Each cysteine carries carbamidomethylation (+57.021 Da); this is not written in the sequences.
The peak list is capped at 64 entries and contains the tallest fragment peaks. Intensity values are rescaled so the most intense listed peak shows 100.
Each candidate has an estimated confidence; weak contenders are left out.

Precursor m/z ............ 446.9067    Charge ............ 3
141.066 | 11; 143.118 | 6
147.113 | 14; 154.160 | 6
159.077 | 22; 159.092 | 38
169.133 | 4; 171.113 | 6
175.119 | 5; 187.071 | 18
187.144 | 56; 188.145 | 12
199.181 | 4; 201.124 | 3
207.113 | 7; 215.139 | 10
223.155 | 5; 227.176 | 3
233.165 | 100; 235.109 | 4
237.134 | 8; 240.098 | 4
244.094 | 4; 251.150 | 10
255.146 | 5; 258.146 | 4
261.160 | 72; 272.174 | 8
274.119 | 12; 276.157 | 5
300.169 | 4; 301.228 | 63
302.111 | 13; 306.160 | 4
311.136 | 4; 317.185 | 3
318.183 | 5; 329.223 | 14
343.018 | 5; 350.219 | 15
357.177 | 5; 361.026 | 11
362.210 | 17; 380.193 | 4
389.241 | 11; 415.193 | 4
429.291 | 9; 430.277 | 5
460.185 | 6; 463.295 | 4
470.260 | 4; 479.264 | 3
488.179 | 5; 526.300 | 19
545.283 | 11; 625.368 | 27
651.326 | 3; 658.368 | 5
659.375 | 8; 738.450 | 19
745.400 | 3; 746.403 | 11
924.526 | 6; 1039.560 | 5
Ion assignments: {"147.113": "y1 +K", "276.157": "y2 +E", "389.241": "y3 +L", "526.300": "y4 +H", "625.368": "y5 +V", "738.450": "y6 +I", "924.526": "y7 +W", "1039.560": "y8 +D", "171.113": "b2 +IG", "258.146": "y2-H2O", "143.118": "a2", "159.092": "W immonium"}
Match: IGEDWIVHLEK
Confidence: almost certain
Molecular formula: C62H95N15O18 | Calculated monoisotopic mass: 1337.6980 Da | Cleavages seen: 9 of 10 | Precursor neutral mass: 1337.698 Da | Order not shown by the fragments: I1-G2

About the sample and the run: Source species: Bombyx mori. Protease for the digest: trypsin. Instrument: Orbitrap Exploris 480 (fragmentation by HCD).